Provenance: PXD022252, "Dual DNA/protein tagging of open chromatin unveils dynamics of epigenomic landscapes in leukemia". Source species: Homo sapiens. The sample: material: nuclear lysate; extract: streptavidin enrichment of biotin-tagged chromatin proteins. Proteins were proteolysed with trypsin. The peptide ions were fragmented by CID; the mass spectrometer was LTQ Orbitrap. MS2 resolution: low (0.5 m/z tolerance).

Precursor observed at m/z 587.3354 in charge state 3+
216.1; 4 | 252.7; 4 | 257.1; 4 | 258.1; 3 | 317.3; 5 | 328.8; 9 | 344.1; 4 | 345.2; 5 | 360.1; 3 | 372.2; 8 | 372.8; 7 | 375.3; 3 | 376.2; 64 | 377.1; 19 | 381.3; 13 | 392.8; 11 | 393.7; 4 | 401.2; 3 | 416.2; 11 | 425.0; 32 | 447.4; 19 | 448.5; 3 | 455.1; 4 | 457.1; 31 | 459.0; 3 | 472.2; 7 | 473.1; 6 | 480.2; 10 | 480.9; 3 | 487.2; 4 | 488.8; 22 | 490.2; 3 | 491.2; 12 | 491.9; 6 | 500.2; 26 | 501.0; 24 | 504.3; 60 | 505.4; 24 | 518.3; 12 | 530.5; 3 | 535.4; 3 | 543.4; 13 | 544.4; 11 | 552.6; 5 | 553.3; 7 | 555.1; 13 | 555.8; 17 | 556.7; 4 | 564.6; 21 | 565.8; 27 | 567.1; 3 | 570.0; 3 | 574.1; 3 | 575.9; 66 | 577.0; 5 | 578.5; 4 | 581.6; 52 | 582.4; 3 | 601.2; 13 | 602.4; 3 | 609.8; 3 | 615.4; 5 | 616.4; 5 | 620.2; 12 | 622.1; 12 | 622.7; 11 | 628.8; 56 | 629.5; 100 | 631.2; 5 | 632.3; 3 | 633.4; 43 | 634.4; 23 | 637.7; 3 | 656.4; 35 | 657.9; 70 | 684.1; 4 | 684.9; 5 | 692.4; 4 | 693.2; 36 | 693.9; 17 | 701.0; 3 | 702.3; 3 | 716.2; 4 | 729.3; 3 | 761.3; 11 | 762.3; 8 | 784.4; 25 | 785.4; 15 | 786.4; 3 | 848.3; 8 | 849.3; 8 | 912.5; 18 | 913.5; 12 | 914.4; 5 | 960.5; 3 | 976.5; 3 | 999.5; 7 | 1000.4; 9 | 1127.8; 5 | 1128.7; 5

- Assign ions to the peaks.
  - 376.2: y1
- 504.3: y2
- 633.4: y3
- 761.3: y4
- 381.3: y4^2
- 848.3: y5
- 425.0: y5^2
- 976.5: y6
- 488.8: y6^2
- 543.4: b3
- 656.4: b4
- 328.8: b4^2
- 784.4: b5
- 392.8: b5^2
- 912.5: b6
- 457.1: b6^2
- 999.5: b7
- 500.2: b7^2
- 564.6: b8^2
- 628.8: b9^2
- 693.2: b10^2
- 615.4: y3-H2O
- 491.2: b7-H2O^2
- 581.6: p-H2O^3
- 377.1: y1+i
- 505.4: y2+i
- 634.4: y3+i
- 785.4: b5+i
- 913.5: b6+i

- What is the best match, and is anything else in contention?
  [TMT6plex]-EALIQQSQEQK[TMT6plex]
Estimated probability: 0.99

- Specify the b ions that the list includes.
  b3, b4, b5, b6, b7, b8, b9 and b10.

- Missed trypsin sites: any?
  Missed sites: 0.

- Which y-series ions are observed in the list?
  y1, y2, y3, y4, y5 and y6.

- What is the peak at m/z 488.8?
  The ion observed at m/z 488.8 is y6^2. It represents the last 6 residues (QSQEQK), charge 2+.